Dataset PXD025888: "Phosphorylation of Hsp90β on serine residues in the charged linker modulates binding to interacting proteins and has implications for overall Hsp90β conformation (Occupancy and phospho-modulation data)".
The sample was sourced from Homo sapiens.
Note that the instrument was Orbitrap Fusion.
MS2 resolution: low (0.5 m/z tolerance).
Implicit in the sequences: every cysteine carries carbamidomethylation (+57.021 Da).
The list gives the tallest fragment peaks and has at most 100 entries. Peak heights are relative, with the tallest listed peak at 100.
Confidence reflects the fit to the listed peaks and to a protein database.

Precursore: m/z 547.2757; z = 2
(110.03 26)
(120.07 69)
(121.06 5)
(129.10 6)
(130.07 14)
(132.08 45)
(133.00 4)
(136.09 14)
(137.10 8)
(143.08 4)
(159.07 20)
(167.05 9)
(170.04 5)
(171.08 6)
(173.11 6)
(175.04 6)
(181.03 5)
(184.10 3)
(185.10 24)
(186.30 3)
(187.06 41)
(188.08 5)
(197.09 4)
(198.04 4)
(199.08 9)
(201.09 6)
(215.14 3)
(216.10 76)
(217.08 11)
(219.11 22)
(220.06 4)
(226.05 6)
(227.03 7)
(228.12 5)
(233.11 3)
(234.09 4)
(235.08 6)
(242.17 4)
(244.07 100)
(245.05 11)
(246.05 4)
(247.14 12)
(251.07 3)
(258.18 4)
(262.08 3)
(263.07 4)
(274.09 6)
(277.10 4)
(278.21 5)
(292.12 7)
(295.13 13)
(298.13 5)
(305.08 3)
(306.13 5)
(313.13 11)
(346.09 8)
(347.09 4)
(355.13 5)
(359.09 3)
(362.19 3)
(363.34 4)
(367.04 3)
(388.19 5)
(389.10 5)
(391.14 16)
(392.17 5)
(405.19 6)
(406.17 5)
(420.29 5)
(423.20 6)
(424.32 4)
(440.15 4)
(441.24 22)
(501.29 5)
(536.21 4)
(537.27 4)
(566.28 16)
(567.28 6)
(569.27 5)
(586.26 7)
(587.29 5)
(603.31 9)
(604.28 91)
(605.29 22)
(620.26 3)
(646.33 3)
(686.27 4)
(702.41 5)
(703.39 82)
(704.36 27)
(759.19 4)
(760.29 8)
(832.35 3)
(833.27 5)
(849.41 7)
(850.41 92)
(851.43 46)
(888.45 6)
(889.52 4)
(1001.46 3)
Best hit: GWFVYQQR(+10)
Confidence in the match: 0.99
Other possibilities: none in contention
Modifications: a heavy SILAC label on R8 | Chemical formula: C46[13C]6H70N10[15N]4O12 | Monoisotopic mass: 1092.5380 Da | Precursor mass error: -1.1 ppm | Share of listed intensity explained: 58% | Cleavages seen: 6 of 7 | Protein's organism: Homo sapiens
Fragment assignments: 244.07 = b2; 850.41 = y6; 604.28 = y4; 703.39 = y5; 216.10 = a2; 120.07 = imm(F); 851.43 = y6 iso1; 704.36 = y5 iso1; 185.10 = y1; 441.24 = y3; 605.29 = y4 iso1; 159.07 = imm(W); 391.14 = b3; 136.09 = imm(Y); 295.13 = y2-H2O; 313.13 = y2; 167.05 = y1-H2O; 226.05 = b2-H2O; 423.20 = y3-H2O; 392.17 = b3 iso1; 686.27 = y5-NH3